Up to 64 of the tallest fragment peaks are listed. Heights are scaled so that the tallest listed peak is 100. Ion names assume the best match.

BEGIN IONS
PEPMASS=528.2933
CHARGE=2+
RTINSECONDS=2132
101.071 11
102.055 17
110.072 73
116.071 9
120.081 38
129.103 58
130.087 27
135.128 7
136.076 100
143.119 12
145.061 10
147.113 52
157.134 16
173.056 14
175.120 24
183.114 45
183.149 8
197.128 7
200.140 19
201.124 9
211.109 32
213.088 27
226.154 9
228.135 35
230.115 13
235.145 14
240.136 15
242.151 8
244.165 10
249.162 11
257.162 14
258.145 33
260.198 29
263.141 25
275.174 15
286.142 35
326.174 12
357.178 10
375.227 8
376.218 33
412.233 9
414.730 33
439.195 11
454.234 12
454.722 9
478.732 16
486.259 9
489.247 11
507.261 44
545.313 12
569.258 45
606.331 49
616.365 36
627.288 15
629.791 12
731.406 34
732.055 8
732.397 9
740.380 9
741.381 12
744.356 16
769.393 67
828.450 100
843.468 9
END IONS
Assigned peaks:
mz,ion
101.071,immonium Q
129.103,y1-H2O
130.087,y1-NH3
147.113,y1
200.140,a2
211.109,b2-NH3
228.135,b2
260.198,y2
326.174,internal PDL
357.178,internal DLQ
375.227,y3
414.730,y7^2
454.234,internal PDLQ
486.259,y4-NH3
569.258,internal PDLQD
616.365,y5
731.406,y6
828.450,y7
Proposed sequence: LNPDLQDLK
Confidence: 99%
Alternative assignments: none
Mods: none
Calculated monoisotopic mass: 1054.5659 Da
Mass error: +5.8 ppm
Matched intensity: 37%
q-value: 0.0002
Residues whose order the peaks leave open: L1-N2, L5-Q6
Likely interfering peptide: DGLYVMTQK, charge 2, m/z 527.77; its peaks: b2 173.056, y2 275.174, b3 286.142, y3 376.218, y4 507.261, y5 606.331, y6 769.393

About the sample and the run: Species sampled: Saccharomyces cerevisiae. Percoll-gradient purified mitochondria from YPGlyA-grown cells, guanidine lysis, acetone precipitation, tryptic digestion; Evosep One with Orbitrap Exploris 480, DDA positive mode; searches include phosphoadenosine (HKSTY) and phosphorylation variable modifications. Conditions of this sample: material: mitochondria; genotype: wild type; method: Orbitrap Exploris 480, DDA positive mode. Digestion of the proteins employed trypsin. Precursors were fragmented using HCD.